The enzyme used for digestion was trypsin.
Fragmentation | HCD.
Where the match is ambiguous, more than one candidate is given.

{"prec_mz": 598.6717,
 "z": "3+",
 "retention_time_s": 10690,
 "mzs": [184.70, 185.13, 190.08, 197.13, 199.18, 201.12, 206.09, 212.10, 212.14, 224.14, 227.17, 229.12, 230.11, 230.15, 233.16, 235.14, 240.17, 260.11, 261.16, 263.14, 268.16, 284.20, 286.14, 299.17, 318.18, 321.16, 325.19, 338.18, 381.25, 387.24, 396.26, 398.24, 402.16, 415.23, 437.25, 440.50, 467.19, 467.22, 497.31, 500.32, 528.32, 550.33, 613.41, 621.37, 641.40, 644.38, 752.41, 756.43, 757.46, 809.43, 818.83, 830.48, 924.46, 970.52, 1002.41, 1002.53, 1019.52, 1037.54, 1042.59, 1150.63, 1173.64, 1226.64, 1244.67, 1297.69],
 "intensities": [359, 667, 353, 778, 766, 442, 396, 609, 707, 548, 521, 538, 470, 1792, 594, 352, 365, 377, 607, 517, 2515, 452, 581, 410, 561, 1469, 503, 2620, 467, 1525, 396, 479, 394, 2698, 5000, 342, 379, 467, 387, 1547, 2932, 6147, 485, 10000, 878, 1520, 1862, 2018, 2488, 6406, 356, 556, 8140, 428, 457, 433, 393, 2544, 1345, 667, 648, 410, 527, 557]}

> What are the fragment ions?
int. AL (185.13), int. LL-28 (199.18), int. LD-28 (201.12), b2-18 (212.14), int. LL (227.17), int. LD (229.12), b2 (230.15), int. LF-28 (233.16), int. VY-28 (235.14), int. GMA (260.11), int. LF (261.16), int. VY (263.14), int. PGL (268.16), int. ALV (284.20), int. LDG (286.14), int. GLF (318.18), y2-17 (321.16), y2 (338.18), int. KPGL (396.26), int. PGLF (415.23), y3 (437.25), b5 (497.31), int. PGLFL (528.32), y4 (550.33), y5 (621.37), int. PGLFLL (641.40), b6 (644.38), y6 (752.41), b7 (757.46), y7 (809.43), y8 (924.46), y9 (1037.54), b10 (1042.59), y10 (1150.63), b11 (1173.64), b12 (1244.67), y11 (1297.69)

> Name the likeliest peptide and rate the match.
TKPGLFLLDGMALVYR
Certainty: 99%

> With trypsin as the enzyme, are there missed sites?
None present.

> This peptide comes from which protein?
DNA polymerase I (polA, Q8KBW5), residues 33 to 48.

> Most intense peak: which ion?
Assignment for m/z 621.37: y5, i.e. the last 5 residues (ALVYR), charge 1+.